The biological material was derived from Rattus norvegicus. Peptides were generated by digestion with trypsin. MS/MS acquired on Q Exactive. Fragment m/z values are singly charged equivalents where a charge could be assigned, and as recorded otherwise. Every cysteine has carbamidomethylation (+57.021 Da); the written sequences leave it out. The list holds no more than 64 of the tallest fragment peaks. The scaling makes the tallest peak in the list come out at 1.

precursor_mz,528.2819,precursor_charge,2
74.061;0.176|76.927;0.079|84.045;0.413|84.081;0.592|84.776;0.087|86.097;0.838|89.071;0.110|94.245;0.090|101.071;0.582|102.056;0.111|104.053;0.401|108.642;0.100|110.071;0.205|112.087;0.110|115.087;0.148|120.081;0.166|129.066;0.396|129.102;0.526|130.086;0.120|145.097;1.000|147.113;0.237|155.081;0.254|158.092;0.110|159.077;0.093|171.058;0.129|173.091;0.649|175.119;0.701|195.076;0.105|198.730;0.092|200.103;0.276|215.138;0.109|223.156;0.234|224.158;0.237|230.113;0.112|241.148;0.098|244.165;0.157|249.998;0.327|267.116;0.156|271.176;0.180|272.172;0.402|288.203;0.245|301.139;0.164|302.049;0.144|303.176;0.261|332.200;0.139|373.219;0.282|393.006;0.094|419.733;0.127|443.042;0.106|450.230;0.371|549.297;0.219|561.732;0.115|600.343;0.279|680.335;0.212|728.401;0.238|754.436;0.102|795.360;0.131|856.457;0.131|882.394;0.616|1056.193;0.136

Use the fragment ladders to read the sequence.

Precursor record: m/z 528.2819 | charge 2+ | neutral mass 1054.549 Da.

y ladder (C-terminus first), start = water + proton (19.018):
y1 175.119: +156.101 = R
y2 272.172: +97.053 = P
y3 373.219: +101.047 = T
y5 600.343: +227.124 = a gap that fits A + R, or L/I + N, or Q + V (order open)
y6 728.401: +128.058 = Q
y7 856.457: +128.056 = Q
MH+ minus the last y ion: 199.10 = a gap that fits A + Q (order open)

b ladder (N-terminus first), start = proton (1.007):
b 129.066: +128.059 = a gap that fits Q, or A + G (order open)
b 200.103: +71.037 = A

The steps fix {128.059}AQQ{227.124}TPR, where a mass stands for residues that they leave open.

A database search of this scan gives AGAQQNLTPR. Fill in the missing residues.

128.059: AG, 128.059 by calculation
227.124: NL, 227.127 by calculation
Total: 1054.552 Da calculated, 1054.549 Da from the precursor.

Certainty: confident
Fragment ions: 74.061 [Imm-T] | 84.045 [Imm-Q-NH3] | 86.097 [Imm-L/I] | 101.071 [a2] | 112.087 [Imm-R-NH3] | 129.066 [b2] | 158.092 [y1-NH3] | 175.119 [y1] | 200.103 [b3] | 272.172 [y2] | 373.219 [y3] | 419.733 [y7-H2O++] | 600.343 [y5] | 728.401 [y6] | 856.457 [y7]